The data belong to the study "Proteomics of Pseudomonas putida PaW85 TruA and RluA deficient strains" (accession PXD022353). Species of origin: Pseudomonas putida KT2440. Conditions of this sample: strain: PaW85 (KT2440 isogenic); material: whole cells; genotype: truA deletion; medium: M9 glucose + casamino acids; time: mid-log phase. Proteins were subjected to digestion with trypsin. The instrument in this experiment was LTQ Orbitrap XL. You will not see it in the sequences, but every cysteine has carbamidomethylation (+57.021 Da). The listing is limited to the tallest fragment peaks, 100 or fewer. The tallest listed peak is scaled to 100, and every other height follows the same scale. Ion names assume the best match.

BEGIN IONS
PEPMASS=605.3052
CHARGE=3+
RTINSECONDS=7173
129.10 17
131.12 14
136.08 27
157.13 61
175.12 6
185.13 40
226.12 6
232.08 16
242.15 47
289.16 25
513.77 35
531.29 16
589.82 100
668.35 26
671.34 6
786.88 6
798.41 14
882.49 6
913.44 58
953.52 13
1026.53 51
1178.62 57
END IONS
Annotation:
136.08 Imm-Y
175.12 y1
226.12 internal-PQ
232.08 internal-AC
242.15 b2
531.29 y5
589.82 y11^2
668.35 y6
671.34 y12^2
786.88 y14^2
882.49 y8
953.52 y9
1178.62 y11
Suggested sequence: IQACYPQATIHGLEGR
Est. probability: 99%
PTMs: only the fixed ones | Molecular formula: C78H124N24O24S | Theoretical neutral mass: 1812.8941 Da | Intensity explained: 51% | Cleavages seen: 8 of 15 | Protein: Precorrin-3B C17-methyltransferase (cobJ, Q88DJ9) | Location: 26-41 | Protein's organism: Pseudomonas putida